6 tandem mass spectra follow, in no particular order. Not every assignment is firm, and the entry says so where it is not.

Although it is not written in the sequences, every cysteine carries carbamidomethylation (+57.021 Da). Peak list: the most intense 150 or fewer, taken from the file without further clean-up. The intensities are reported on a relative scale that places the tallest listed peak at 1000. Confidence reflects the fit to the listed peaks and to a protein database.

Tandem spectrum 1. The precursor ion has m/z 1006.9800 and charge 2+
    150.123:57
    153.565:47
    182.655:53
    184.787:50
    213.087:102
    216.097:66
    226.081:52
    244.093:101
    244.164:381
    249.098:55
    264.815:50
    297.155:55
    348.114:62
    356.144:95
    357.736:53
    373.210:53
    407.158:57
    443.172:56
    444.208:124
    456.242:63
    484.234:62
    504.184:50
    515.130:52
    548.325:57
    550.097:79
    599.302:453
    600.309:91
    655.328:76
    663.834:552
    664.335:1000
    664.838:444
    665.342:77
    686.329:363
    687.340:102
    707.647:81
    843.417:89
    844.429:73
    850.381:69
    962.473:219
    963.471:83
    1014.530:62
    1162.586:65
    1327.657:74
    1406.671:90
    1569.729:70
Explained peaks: y2 = 244.16; b3-18 = 297.16; PEE internal = 356.14; y3 = 373.21; NEY internal = 407.16; SPEE internal = 443.17; b4 = 444.21; y4-18 = 484.23; y5 = 599.30; y5 isotope = 600.31; y6 = 686.33; y8 = 962.47; y8 isotope = 963.47; y10 = 1162.59
Proposed peptides:
1) VTNEYNESLLYSPEEPK picked at isotope +1: 65%
2) VTNEYN(+0.98)ESLLYSPEEPK: 20%
Neutral mass: 2011.945 Da (M+1 peak)

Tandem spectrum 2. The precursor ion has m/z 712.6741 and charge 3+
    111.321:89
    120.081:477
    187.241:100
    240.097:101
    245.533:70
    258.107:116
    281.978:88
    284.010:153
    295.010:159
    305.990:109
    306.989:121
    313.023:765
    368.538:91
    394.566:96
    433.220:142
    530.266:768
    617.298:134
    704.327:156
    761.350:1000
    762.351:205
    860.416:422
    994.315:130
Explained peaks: imm. F = 120.08; b2-17 = 240.10; EQ internal = 258.11; y5 = 433.22; y6 = 530.27; y7 = 617.30; y8 = 704.33; y9 = 761.35; y9 isotope = 762.35; y10 = 860.42
Proposed peptides:
1) QQVSWEQEFLVGSSPGGSGR picked at isotope +1: 90%
Modifications: none; Intensity explained: 64%; Neutral mass: 2135.000 Da (M+1 peak)

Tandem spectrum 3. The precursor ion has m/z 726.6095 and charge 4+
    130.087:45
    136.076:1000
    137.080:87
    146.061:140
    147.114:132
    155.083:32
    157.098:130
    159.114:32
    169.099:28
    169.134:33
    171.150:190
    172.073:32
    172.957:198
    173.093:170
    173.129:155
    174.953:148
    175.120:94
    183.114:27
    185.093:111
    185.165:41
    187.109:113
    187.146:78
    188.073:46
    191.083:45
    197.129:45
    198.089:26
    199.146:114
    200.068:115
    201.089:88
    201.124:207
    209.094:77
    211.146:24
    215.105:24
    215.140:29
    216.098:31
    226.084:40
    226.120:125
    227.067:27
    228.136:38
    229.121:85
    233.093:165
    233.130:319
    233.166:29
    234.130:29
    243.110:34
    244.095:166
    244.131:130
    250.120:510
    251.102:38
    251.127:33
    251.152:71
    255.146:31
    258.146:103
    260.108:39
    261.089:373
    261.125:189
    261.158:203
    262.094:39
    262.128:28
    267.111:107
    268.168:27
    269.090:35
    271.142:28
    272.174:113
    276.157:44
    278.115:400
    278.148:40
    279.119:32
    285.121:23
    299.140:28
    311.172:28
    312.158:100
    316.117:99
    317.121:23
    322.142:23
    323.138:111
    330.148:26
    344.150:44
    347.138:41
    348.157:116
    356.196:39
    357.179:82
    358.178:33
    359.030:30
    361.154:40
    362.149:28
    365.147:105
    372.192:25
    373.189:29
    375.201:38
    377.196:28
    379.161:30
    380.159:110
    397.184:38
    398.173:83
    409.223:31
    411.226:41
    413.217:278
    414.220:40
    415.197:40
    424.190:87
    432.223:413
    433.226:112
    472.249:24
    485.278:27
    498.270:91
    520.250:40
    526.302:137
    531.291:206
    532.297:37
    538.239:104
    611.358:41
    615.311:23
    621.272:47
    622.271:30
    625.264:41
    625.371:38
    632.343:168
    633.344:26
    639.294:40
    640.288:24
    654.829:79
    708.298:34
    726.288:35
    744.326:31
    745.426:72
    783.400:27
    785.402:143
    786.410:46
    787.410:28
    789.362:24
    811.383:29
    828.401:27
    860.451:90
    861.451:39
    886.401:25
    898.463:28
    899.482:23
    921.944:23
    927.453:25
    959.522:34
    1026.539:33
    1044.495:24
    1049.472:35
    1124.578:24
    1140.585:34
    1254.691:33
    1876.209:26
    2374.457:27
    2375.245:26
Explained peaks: y1-17 = 130.09; imm. Y = 136.08; imm. Y isotope = 137.08; y1 = 147.11; y2-17 = 244.13; a2 = 250.12; TVG internal = 258.15; b2-17 = 261.09; y2 = 261.16; b2-17 isotope = 262.09; VGN internal = 271.14; b2 = 278.12; b2 isotope = 279.12; YSP-18 internal = 330.15; IDD internal = 344.15; b3-18 = 347.14; YSP internal = 348.16; DQI internal = 357.18; y3-17 = 358.18; b3 = 365.15; KDQ internal = 372.19; y3 = 375.20; y4-17 = 415.20; PYY internal = 424.19; y4 = 432.22; y4 isotope = 433.23; LKDQ internal = 485.28; y5 = 531.29; y5 isotope = 532.30; y6-17 = 615.31; b5 = 625.26; y6 = 632.34; y6 isotope = 633.34; y7 = 745.43; y8 = 860.45; y8 isotope = 861.45; y9 = 959.52
Proposed peptides:
1) NYSPYYN(+0.98)TIDDLKDQIVDLTVGNNK: 65%
2) NYSPYYNTIDDLKDQ(+0.98)IVDLTVGNNK: 30%
Neutral mass: 2902.409 Da

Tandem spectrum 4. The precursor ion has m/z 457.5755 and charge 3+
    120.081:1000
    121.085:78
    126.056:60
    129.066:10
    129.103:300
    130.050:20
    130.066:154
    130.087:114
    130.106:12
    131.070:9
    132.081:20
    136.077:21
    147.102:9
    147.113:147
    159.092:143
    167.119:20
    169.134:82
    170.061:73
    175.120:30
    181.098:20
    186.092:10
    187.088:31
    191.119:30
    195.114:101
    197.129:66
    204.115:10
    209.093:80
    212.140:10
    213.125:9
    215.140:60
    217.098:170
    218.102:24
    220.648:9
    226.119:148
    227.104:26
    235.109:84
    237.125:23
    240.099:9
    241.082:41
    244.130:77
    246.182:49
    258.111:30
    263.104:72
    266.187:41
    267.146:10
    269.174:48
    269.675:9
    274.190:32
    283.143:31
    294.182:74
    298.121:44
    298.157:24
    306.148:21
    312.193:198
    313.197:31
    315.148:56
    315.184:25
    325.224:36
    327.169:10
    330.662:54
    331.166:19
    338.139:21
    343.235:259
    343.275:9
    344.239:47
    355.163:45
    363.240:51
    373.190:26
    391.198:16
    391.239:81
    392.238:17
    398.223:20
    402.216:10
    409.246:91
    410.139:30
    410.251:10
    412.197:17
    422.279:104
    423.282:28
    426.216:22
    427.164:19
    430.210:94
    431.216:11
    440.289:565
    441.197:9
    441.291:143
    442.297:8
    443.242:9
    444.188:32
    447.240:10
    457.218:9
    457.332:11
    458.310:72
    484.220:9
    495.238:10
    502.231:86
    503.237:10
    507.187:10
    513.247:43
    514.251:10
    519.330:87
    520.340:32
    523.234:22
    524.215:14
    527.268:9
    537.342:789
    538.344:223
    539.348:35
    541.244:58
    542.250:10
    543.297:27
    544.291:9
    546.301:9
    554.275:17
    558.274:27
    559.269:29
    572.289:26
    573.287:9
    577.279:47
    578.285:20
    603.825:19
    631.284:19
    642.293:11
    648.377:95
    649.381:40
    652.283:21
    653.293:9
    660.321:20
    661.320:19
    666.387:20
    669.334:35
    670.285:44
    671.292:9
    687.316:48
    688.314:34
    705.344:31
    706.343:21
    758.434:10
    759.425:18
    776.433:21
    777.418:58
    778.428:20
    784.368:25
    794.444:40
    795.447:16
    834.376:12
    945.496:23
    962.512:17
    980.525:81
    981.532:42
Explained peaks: imm. F = 120.08; imm. F isotope = 121.09; y1-18 = 129.10; y1-17 = 130.09; y1 = 147.11; imm. W = 159.09; PP-28 internal = 167.12; PV-28 internal = 169.13; PP internal = 195.11; PV internal = 197.13; EP-18 internal = 209.09; y4(2+) = 220.65; EP internal = 227.10; a2 = 235.11; QE-18 internal = 240.10; DK internal = 244.13; y2 = 246.18; QE internal = 258.11; b2 = 263.10; y5(2+) = 269.17; y5(2+) isotope = 269.68; PPV internal = 294.18; WQ internal = 315.15; KW internal = 315.18; y3-18 = 325.22; y3 = 343.24; y3 isotope = 344.24; QEP internal = 355.16; b3-18 = 373.19; b3 = 391.20; PPPV internal = 391.24; PPPV internal isotope = 392.24; y4-18 = 422.28; y4-18 isotope = 423.28; DKW internal = 430.21; DKW internal isotope = 431.22; y4 = 440.29; y4 isotope = 441.29; y4 2nd isotope = 442.30; KWQ internal = 443.24; WQE internal = 444.19; y5 = 537.34; y5 isotope = 538.34; y5 2nd isotope = 539.35; WQEP internal = 541.24; WQEP internal isotope = 542.25; y9-17(2+) = 546.30; b4-18 = 559.27; KWQE internal = 572.29; b4 = 577.28; b4 isotope = 578.29; y6-18 = 648.38; y6-18 isotope = 649.38; y6 = 666.39; b5 = 705.34; b5 isotope = 706.34; y7-18 = 776.43; y7-17 = 777.42; y7-17 isotope = 778.43; y7 = 794.44; y7 isotope = 795.45; b6 = 834.38; y8-18 = 962.51; y8 = 980.53; y8 isotope = 981.53
Proposed peptides:
1) FDKWQEPPPVK: 99%
Modifications: none; Mass error: +1.2 ppm; Intensity explained: 69%; Neutral mass: 1369.705 Da

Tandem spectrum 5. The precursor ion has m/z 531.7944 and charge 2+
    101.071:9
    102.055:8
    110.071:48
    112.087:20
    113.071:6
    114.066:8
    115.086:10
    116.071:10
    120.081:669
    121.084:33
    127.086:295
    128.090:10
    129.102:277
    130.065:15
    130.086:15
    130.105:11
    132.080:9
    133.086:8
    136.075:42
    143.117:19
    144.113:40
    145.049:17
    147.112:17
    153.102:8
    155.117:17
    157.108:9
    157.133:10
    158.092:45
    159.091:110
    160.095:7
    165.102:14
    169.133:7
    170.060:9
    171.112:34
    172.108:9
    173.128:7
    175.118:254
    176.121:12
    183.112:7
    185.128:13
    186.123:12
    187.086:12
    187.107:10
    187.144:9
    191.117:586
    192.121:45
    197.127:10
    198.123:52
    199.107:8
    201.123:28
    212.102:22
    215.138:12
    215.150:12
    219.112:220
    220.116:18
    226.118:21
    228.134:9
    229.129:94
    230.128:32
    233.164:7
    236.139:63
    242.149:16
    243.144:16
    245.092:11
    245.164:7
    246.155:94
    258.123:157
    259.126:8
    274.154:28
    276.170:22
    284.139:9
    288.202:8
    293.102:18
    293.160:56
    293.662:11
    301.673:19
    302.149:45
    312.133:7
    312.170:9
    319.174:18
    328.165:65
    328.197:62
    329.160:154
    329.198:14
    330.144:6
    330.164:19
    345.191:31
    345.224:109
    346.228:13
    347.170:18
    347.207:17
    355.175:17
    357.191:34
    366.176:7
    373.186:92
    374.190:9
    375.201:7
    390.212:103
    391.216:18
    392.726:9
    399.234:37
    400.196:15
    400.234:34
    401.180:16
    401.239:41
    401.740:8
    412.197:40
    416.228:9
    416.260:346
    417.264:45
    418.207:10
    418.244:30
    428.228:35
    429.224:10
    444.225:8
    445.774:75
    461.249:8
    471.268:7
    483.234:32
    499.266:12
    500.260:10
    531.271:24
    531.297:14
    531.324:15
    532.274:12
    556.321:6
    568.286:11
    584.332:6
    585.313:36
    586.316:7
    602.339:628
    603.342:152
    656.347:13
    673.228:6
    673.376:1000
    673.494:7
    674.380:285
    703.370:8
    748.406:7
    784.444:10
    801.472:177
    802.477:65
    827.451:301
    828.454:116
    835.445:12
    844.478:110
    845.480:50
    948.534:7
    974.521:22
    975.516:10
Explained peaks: imm. R-17 = 112.09; imm. F = 120.08; imm. F isotope = 121.08; AV-28 internal = 143.12; y1-18 = 157.11; y1-17 = 158.09; imm. W = 159.09; imm. W isotope = 160.10; AV internal = 171.11; y1 = 175.12; y1 isotope = 176.12; y2-17 = 229.13; AW-28 internal = 230.13; AVA internal = 242.15; y2 = 246.16; AW internal = 258.12; AW internal isotope = 259.13; FK internal = 276.17; y5-17(2+) = 293.16; y5-17(2+) isotope = 293.66; y5(2+) = 301.67; y3-17 = 328.20; AWA internal = 329.16; y3-17 isotope = 329.20; AWA internal isotope = 330.16; y3 = 345.22; y3 isotope = 346.23; FKA internal = 347.21; WAV internal = 357.19; b3-17 = 373.19; b3-17 isotope = 374.19; b3 = 390.21; b3 isotope = 391.22; y7-17(2+) = 392.73; y4-17 = 399.23; y7(2+) = 401.24; y7(2+) isotope = 401.74; y4 = 416.26; y4 isotope = 417.26; AWAV internal = 428.23; b4-17 = 444.23; b4 = 461.25; y5-17 = 585.31; y5-17 isotope = 586.32; y5 = 602.34; y5 isotope = 603.34; y6-17 = 656.35; y6 = 673.38; y6 isotope = 674.38; y7-17 = 784.44; y7 = 801.47; y7 isotope = 802.48; y8 = 948.53
Proposed peptides:
1) (+43.01)-AFKAWAVAR: 99%
Modifications: carbamylation on the N-terminus; Mass error: -2.6 ppm; Intensity explained: 60%; Neutral mass: 1061.574 Da

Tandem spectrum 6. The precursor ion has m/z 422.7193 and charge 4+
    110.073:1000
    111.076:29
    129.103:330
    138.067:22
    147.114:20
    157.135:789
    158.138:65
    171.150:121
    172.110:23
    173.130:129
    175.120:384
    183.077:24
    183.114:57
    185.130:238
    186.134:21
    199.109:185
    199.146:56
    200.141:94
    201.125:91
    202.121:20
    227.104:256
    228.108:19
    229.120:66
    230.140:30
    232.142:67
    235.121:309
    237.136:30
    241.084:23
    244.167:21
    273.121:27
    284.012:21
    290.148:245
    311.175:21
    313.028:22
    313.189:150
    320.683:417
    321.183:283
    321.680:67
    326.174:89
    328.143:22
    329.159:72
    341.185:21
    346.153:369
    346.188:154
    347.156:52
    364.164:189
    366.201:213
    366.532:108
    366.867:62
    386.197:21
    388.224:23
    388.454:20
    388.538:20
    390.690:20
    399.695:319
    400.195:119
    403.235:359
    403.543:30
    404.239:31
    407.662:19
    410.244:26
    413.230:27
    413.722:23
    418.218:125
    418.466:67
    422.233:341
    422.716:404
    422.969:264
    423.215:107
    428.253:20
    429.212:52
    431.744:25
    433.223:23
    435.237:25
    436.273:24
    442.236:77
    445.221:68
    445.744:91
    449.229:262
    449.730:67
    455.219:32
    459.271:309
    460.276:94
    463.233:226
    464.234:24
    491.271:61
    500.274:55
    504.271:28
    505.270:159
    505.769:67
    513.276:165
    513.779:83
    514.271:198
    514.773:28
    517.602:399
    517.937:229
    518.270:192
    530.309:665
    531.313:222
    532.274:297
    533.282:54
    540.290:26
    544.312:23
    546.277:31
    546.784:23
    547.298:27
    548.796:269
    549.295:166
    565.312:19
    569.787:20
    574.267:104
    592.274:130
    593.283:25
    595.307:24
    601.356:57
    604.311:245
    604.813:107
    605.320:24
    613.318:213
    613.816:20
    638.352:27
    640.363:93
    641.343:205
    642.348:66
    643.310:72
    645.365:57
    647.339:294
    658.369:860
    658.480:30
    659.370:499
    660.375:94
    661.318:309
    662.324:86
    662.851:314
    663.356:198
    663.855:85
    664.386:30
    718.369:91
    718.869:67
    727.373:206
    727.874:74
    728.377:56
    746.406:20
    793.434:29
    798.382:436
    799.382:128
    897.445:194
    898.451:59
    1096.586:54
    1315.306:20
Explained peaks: imm. H = 110.07; imm. H isotope = 111.08; y1 = 175.12; PE-28 internal = 199.11; AK internal = 200.14; EV-28 internal = 201.13; y3(2+) = 202.12; PE internal = 227.10; PE internal isotope = 228.11; EV internal = 229.12; b2 = 235.12; VH internal = 237.14; y2-17 = 273.12; y2 = 290.15; PEV internal = 326.17; b3-18 = 346.15; b3-18 isotope = 347.16; b3 = 364.16; y9(3+) = 366.20; y9(3+) isotope = 366.53; y9(3+) 2nd isotope = 366.87; b10(3+) = 386.20; y13(4+) = 388.45; y6-18(2+) = 390.69; y6(2+) = 399.70; y6(2+) isotope = 400.20; y3 = 403.24; y3 isotope = 404.24; prec-18(4+) = 418.22; prec-17(4+) = 418.47; prec(4+) = 422.72; prec(4+) isotope = 422.97; VEAK internal = 428.25; b11(3+) = 429.21; a4 = 435.24; AKVH internal = 436.27; y11(3+) = 442.24; b4-18 = 445.22; b8(2+) = 445.74; y7(2+) = 449.23; y7(2+) isotope = 449.73; PEVE internal = 455.22; b4 = 463.23; b4 isotope = 464.23; y8-18(2+) = 504.27; b9-18(2+) = 505.27; b9-18(2+) isotope = 505.77; y8(2+) = 513.28; y8(2+) isotope = 513.78; b9(2+) = 514.27; b9(2+) isotope = 514.77; y13(3+) = 517.60; y13(3+) isotope = 517.94; y13(3+) 2nd isotope = 518.27; y4 = 532.27; y4 isotope = 533.28; y9-17(2+) = 540.29; y9(2+) = 548.80; y9(2+) isotope = 549.30; b10-18(2+) = 569.79; b5-18 = 574.27; b5 = 592.27; b5 isotope = 593.28; y10-18(2+) = 604.31; y10-18(2+) isotope = 604.81; y10-18(2+) 2nd isotope = 605.32; y10(2+) = 613.32; y10(2+) isotope = 613.82; b11(2+) = 643.31; y5 = 661.32; y5 isotope = 662.32; y11(2+) = 662.85; y11(2+) isotope = 663.36; y11(2+) 2nd isotope = 663.86; y12-18(2+) = 718.37; y12-18(2+) isotope = 718.87; y12(2+) = 727.37; y12(2+) isotope = 727.87; y12(2+) 2nd isotope = 728.38; y6 = 798.38; y6 isotope = 799.38; y7 = 897.45; y7 isotope = 898.45; y9 = 1096.59
Proposed peptides:
1) HPEVEAKVHEEIDR: 99%
Modifications: none; Mass error: +9.2 ppm; Intensity explained: 61%; Neutral mass: 1686.848 Da

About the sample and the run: This one is from Homo sapiens. Protease for the digest: trypsin. MS/MS fragmentation: HCD.